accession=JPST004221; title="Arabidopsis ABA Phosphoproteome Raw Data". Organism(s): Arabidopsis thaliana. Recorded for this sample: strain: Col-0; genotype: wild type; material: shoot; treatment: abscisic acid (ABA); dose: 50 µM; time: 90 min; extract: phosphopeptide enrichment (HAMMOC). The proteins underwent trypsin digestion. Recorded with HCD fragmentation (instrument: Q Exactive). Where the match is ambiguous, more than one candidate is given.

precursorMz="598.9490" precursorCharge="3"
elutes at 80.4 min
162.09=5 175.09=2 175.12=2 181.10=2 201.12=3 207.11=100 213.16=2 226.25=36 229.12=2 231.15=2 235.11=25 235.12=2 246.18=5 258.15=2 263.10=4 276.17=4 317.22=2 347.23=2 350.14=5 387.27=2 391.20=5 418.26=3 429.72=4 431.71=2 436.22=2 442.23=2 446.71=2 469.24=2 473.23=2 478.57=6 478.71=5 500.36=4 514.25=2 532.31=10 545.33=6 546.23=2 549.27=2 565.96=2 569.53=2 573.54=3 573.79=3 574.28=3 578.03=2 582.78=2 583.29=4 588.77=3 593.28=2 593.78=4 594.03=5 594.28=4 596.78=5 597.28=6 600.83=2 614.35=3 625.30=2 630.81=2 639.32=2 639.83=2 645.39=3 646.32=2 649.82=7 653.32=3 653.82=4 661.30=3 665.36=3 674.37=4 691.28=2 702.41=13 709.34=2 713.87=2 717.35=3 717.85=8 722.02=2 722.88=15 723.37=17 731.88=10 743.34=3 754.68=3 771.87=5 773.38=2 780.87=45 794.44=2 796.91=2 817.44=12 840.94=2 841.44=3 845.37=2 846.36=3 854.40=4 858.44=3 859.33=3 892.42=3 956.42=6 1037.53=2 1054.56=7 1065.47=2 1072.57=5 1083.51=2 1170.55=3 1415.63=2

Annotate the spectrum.
a2: 207.11
y14++: 780.87
b2: 235.11
y7: 702.41
y8: 817.44
y14-H3PO4++: 731.88
y5: 532.31
y12++: 649.82
b3: 350.14
y14-H2O++: 771.87
y11-H3PO4: 1072.57
int(DFK): 391.20
y2: 246.18
int(FD): 263.10
y13-H3PO4++: 674.37
y15++: 854.40
b11-H3PO4++: 583.29
int(FK): 276.17
y6: 645.39
y4-NH3++: 201.12
y11: 1170.55
y4: 418.26
y12-H3PO4++: 600.83
y10: 1083.51
precursor-NH3+++: 593.28
b5: 625.30
y5-NH3++: 258.15
y3: 317.22

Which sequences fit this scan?
SFDFKSS[Phospho]VDGLNTAVK
Reliability: 85%
Other candidates: SFDFKS[Phospho]SVDGLNTAVK, 15%
The fragments leave the site open.

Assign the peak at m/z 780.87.
At m/z 780.87: y14++, corresponding to the last 14 residues (DFKSSVDGLNTAVK), charge 2+.

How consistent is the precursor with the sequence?
theoretical_mz=598.9485; error=+0.8 ppm.

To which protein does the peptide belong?
Uncharacterized protein (At1g24160, A0A654EEG3), residues 412 to 427; the same sequence is also encoded elsewhere (other genes: 3).

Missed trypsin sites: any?
The number of missed sites is 1: after K5.